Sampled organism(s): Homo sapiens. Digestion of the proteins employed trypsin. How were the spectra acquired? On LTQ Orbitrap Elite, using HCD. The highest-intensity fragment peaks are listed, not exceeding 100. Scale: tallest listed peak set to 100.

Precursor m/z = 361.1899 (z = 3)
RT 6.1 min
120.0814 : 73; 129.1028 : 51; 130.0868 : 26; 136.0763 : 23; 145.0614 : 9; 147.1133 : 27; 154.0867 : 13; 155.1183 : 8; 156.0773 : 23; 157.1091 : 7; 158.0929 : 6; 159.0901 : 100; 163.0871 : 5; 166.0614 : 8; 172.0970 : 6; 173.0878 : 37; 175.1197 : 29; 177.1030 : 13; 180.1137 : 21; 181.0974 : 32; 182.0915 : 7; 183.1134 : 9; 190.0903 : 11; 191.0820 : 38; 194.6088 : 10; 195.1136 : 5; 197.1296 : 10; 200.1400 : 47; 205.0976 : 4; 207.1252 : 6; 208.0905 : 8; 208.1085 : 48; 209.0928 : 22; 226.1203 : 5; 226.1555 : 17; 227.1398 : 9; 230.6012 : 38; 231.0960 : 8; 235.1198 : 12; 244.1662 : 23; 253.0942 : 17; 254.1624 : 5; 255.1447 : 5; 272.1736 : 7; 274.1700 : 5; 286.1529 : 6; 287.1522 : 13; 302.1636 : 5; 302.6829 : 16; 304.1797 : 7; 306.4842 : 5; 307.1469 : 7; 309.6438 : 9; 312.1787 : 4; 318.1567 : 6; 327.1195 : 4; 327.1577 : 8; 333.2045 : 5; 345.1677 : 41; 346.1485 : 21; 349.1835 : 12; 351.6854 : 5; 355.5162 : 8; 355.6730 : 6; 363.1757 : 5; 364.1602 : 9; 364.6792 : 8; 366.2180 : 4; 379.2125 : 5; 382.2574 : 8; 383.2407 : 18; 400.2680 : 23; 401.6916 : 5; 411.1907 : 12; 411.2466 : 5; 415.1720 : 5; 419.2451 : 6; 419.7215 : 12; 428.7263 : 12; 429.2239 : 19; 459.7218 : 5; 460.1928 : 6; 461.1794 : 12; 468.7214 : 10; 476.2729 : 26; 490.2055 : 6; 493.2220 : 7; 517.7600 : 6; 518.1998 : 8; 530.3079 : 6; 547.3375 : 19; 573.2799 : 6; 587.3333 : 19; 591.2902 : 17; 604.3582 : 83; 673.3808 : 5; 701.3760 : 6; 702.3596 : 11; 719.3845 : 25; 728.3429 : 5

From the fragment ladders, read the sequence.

The precursor ion (m/z 361.1899, charge 3+) has a neutral mass of 1080.548 Da.

The y series is read from the C-terminus and starts from water plus a proton (19.018):
y1 147.1133: +128.0955 = K
y2 244.1662: +97.0529 = P
y3 400.2680: +156.1018 = R
y4 547.3375: +147.0695 = F
y5 604.3582: +57.0207 = G
y6 719.3845: +115.0263 = maybe D
From: last y ion; to: whole peptide (MH+); difference: 362.17 = a stretch of undetermined residues

The b-ion series, read from the N-terminus, with a start of 1.007 (one proton):
b2 226.1203: +225.1130 = a gap that fits P + Q (order open)
b3 363.1757: +137.0554 = H

Result: <225.1130>H<115.0263>GFRPK, incomplete where a mass is shown.

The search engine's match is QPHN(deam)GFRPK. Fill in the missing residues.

The gap of 225.1130 is QP, calculated 225.111.
The gap of 115.0263 is N(deam), calculated 115.027.
The peptide's calculated mass is 1080.546 Da.

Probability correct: 0.99
Peak labels:
147.11,y1 +K
244.17,y2 +P
400.27,y3 +R
547.34,y4 +F
274.17,y4(2+)
604.36,y5 +G
302.68,y5(2+)
719.38,y6 +N(deam)
428.73,y7(2+) +H
286.15,y7(3+)
226.12,b2 +QP
363.18,b3 +H
182.09,b3(2+)
129.10,y1-H2O
130.09,y1-NH3
226.16,y2-H2O
227.14,y2-NH3
382.26,y3-H2O
383.24,y3-NH3
530.31,y4-NH3
587.33,y5-NH3
702.36,y6-NH3
351.69,y6-NH3(2+)
208.11,b2-H2O
209.09,b2-NH3
345.17,b3-H2O
346.15,b3-NH3
173.09,b3-H2O(2+)
460.19,b4-H2O
461.18,b4-NH3
230.60,b4-H2O(2+)
231.10,b4-NH3(2+)
518.20,b5-NH3
411.19,b7-NH3(2+)
355.52,precursor-NH3(3+)
177.10,int GF-CO
205.10,int GF
207.13,int PH-CO
235.12,int PH
253.09,int HN(deam)
254.16,int RP
304.18,int FR
120.08,imm F